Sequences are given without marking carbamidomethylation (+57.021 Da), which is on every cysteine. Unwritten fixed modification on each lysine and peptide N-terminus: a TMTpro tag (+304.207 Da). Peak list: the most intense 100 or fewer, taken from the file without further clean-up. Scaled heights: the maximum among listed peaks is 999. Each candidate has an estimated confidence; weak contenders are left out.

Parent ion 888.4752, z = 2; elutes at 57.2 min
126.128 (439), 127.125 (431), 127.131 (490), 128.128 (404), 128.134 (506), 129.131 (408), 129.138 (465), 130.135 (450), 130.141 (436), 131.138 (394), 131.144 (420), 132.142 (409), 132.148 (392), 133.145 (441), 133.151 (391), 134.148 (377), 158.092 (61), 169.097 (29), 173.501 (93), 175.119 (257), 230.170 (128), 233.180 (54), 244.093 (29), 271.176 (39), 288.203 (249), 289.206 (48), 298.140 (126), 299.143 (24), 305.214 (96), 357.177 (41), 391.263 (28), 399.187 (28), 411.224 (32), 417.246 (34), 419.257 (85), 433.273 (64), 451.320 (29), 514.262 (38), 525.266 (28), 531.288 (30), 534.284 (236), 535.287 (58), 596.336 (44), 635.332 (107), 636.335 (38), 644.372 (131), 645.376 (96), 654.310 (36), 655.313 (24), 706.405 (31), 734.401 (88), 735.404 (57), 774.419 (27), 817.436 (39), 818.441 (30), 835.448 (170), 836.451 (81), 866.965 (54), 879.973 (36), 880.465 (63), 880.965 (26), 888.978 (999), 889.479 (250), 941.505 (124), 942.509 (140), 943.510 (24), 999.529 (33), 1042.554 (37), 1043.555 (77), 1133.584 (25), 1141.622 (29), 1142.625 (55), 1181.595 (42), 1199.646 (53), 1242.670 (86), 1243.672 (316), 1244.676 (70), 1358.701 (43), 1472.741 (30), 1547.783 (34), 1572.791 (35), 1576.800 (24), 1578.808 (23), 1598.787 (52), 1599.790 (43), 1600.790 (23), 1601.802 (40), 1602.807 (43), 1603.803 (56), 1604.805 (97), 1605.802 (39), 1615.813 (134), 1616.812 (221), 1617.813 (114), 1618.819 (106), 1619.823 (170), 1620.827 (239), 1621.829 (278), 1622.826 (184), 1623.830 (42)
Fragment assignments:
y1 +R: 175.12
y2 +L: 288.20
y3 +E: 417.25
y4 +N: 531.29
y5 +L: 644.37
y8 +PAE: 941.51
y9 +T: 1042.55
y10 +V: 1141.62
y11 +T: 1242.67
b1 +N: 419.26
b2 +D: 534.28
b3 +T: 635.33
b4 +V: 734.40
b5 +T: 835.45
y1-NH3: 158.09
y2-NH3: 271.18
y4-NH3: 514.26
b5-H2O: 817.44
a1: 391.26
a4: 706.41
internal-PAE: 298.14
internal-ELN: 357.18
internal-TPAE: 399.19
internal-PAEL: 411.22
internal-PAELN: 525.27
internal-PAELNE: 654.31
cleaved tag: 305.21
tag reporter: 126.13
tag reporter: 127.13
tag reporter: 127.13
tag reporter: 128.13
tag reporter: 128.13
tag reporter: 129.13
tag reporter: 129.14
tag reporter: 130.14
tag reporter: 130.14
tag reporter: 131.14
tag reporter: 131.14
tag reporter: 132.14
tag reporter: 132.15
tag reporter: 133.15
tag reporter: 133.15
tag reporter: 134.15
y2 isotope: 289.21
internal-PAE isotope: 299.14
b2 isotope: 535.29
b3 isotope: 636.34
y5 isotope: 645.38
internal-PAELNE isotope: 655.31
b4 isotope: 735.40
b5-H2O isotope: 818.44
b5 isotope: 836.45
y8 isotope: 942.51
y8 2nd isotope: 943.51
Proposed peptides:
* NDTVTPAELNELR (near certain, 99%)
Formula: C69[13C]7H127N19[15N]2O27 | Monoisotopic mass: 1774.9386 Da | Precursor error: -1.5 ppm | Intensity explained: 68% | Bonds covered: 10 of 12 | Residues the ladder does not order: P6-E8

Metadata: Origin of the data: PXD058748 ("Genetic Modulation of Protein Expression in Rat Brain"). The sample originates from Rattus norvegicus. Sample conditions: material: whole brain. Proteins were digested with trypsin. MS/MS on Orbitrap Fusion, fragmentation by HCD.